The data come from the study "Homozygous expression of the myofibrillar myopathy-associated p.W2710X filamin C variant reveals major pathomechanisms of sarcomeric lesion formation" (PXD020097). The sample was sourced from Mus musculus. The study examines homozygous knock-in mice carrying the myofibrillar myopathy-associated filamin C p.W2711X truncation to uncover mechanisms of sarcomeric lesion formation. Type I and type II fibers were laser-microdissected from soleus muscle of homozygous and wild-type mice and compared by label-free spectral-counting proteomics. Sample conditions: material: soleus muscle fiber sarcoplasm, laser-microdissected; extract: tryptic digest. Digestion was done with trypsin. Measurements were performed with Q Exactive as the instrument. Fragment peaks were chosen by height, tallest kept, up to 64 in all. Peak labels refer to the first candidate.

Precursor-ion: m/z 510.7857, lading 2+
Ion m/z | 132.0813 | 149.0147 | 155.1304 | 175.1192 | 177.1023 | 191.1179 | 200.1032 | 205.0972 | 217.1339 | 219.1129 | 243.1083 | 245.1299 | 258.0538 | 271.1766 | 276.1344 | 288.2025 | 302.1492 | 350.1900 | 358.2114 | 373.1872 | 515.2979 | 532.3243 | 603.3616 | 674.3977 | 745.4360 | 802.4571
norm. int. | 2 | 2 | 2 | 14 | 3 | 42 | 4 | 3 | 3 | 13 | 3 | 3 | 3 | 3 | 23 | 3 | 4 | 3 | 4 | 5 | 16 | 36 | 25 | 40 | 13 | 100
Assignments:
y1: 175.1192
internal-FG-28: 177.1023
a2: 191.1179
internal-GAA: 200.1032
internal-FG: 205.0972
internal-PF-28: 217.1339
b2: 219.1129
internal-PF: 245.1299
y2-17: 271.1766
b3: 276.1344
y2: 288.2025
internal-PFL: 358.2114
y4-17: 515.2979
y4: 532.3243
y5: 603.3616
y6: 674.3977
y7: 745.4360
y8: 802.4571
Possible identities:
1. AFGAAAPFLR	0.99
PTMs: none
Formula: C49H73N13O11
Precursor mass error: +1.6 ppm
Matched intensity: 94%
Backbone bonds with an ion: 7 of 9
Source protein: Myosin-7 (Myh7, Q91Z83)
Position in protein: 8-17
Specificity: one end was not made by the enzyme
Residues whose order the peaks leave open: A1-F2, P7-F8